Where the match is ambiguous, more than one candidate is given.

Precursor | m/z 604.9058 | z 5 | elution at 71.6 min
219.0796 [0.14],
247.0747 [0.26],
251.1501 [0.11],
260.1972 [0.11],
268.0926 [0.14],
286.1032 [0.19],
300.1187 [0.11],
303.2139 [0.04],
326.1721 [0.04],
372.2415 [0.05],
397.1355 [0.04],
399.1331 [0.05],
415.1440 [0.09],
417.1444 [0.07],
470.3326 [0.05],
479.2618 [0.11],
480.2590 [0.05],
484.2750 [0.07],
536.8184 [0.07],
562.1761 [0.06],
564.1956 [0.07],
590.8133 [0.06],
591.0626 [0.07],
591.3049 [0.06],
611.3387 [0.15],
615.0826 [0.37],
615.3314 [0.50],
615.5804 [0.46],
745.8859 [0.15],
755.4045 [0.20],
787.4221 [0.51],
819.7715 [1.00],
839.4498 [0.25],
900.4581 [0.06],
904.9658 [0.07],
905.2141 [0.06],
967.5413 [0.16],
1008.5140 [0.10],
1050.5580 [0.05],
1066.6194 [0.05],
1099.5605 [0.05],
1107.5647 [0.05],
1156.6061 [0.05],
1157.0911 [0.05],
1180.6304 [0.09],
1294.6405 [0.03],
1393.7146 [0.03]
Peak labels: 219.0796 is a2, 247.0747 is b2, 260.1972 is y2, 417.1444 is b4-H2O, 484.2750 is y8(2+), 564.1956 is b5, 611.3387 is y5, 787.4221 is y19(3+), 819.7715 is y20(3+), 839.4498 is y7, 967.5413 is y8, 1050.5580 is y17(2+), 1066.6194 is y9, 1180.6304 is y19(2+)
Suggested sequence: MDSTEPPYSQKRYEEIVKEVSTYIK
Reliability: 90%
Modifications: none
Chemical formula: C134H210N32O45S
Monoisotopic mass: 3019.4849 Da
Precursor error: +2.6 ppm
Explained intensity: 45%
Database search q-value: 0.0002
Taxon: Mus musculus
Precursor neutral mass: 3019.493 Da
Residues whose order the peaks leave open: M1-D2, S3-E5, P7-Y8, S9-I16, E19-V20, S21-Y23, I24-K25

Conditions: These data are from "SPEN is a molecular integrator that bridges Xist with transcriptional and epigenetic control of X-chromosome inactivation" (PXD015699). The sample was obtained from Mus musculus. Sample conditions: material: nuclear extract; extract: GFP-trap immunoprecipitate. The protease here was trypsin. Instrument and fragmentation method: Q Exactive HF-X, HCD.